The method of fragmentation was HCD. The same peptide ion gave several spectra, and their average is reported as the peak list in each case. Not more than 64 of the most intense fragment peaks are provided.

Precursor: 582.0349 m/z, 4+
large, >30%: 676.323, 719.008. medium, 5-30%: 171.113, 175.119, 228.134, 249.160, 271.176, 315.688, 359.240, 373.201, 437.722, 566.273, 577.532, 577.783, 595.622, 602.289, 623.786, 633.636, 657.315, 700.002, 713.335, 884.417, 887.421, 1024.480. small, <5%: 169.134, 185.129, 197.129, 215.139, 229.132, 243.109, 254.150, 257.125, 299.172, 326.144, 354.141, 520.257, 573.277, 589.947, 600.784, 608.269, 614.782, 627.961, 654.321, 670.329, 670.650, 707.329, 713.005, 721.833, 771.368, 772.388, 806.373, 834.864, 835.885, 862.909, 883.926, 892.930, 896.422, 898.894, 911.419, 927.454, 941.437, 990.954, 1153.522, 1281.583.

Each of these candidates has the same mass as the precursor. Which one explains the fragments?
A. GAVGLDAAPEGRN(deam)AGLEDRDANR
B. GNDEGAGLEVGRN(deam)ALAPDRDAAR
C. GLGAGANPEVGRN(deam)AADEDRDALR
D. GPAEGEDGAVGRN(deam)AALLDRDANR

Candidate C: GLGAGANPEVGRN(deam)AADEDRDALR. Match counts for b and y ions: 4 for A, 2 for B, 18 for C and 3 for D.

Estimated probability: 98%
Annotated peaks: 171.11 [b2]; 175.12 [y1]; 185.13 [internal AL]; 228.13 [b3]; 243.11 [internal GAN]; 257.13 [internal GAGA]; 271.18 [y2-17]; 299.17 [b4]; 315.69 [y5^2+]; 359.24 [y3]; 373.20 [y6^2+]; 437.72 [y7^2+]; 520.26 [y14^3+]; 566.27 [y10^2+]; 577.53 [p-18^4+]; 577.78 [p-17^4+]; 595.62 [y16^3+]; 614.78 [y11-18^2+]; 623.79 [y11^2+]; 633.64 [y17^3+]; 654.32 [internal PEVGRN(deam)]; 657.32 [y18^3+]; 676.32 [y19^3+]; 700.00 [y20^3+]; 719.01 [y21^3+]; 721.83 [y13-17^2+]; 771.37 [y14-17^2+]; 835.89 [y15-17^2+]; 883.93 [y16-18^2+]; 884.42 [y16-17^2+]; 892.93 [y16^2+]; 941.44 [y17-17^2+]